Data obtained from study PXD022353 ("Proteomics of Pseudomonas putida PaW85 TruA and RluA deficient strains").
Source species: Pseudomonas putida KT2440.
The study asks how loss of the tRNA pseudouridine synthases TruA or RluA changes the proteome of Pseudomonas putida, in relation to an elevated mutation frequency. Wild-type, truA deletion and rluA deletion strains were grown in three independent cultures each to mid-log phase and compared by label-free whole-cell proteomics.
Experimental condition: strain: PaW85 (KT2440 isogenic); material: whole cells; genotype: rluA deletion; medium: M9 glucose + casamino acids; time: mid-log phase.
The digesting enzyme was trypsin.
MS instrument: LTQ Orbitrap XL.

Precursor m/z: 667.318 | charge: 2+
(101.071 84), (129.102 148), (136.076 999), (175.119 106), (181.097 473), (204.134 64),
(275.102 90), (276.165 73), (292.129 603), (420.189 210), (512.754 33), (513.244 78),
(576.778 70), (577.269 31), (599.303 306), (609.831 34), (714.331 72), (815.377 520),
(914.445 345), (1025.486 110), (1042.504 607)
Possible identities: {"YQQVTDWHTR": "near certain, 99%"}
Molecular formula: C59H84N18O18
Calculated mass: 1332.6211 Da
From protein: Glutamyl-tRNA(Gln) amidotransferase subunit A (gatA, Q88PB9)
Organism: Pseudomonas putida
Observed mass: 1332.621 Da
Residues the ladder does not order: Y1-Q2, W7-H8
Marked peaks: 175.119: y1 +R; 276.165: y2 +T; 599.303: y4 +WH; 714.331: y5 +D; 815.377: y6 +T; 914.445: y7 +V; 1042.504: y8 +Q; 292.129: b2 +YQ; 420.189: b3 +Q; 1025.486: y8-NH3; 512.754: y8-H2O++; 513.244: y8-NH3++; 576.778: y9-H2O++; 577.269: y9-NH3++; 275.102: b2-NH3; 101.071: imm. Q; 136.076: imm. Y